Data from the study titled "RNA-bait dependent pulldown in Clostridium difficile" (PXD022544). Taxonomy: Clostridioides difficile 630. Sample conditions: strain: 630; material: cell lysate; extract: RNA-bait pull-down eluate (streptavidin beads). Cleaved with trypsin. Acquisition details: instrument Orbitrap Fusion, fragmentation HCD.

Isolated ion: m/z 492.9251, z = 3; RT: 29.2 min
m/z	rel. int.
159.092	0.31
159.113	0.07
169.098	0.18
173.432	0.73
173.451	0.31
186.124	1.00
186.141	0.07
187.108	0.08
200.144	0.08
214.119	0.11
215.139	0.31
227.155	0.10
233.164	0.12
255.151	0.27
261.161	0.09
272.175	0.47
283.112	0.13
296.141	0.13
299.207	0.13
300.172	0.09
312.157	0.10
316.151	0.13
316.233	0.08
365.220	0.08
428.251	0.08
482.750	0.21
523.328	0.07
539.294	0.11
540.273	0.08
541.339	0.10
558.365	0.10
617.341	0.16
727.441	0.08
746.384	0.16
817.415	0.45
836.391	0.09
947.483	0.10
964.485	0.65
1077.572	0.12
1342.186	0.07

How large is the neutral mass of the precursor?
1475.753 Da. Working: subtract the proton mass 1.00728 from the m/z, then multiply by 3.

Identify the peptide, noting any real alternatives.
1) NVWIFAEQREGK | almost certain, 99%

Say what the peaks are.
[(159.09, "Imm-W"), (186.12, "a(2)"), (187.11, "y(2)-NH3"), (214.12, "b(2)"), (233.16, "int. IF-CO"), (261.16, "int. IF"), (300.17, "y(5)-H2O(2+)"), (316.15, "y(3)-NH3"), (482.75, "y(8)(2+)"), (539.29, "y(9)(2+)"), (617.34, "y(5)"), (746.38, "y(6)"), (817.42, "y(7)"), (964.49, "y(8)"), (1077.57, "y(9)")]

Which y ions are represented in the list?
y5, y6, y7, y8 and y9.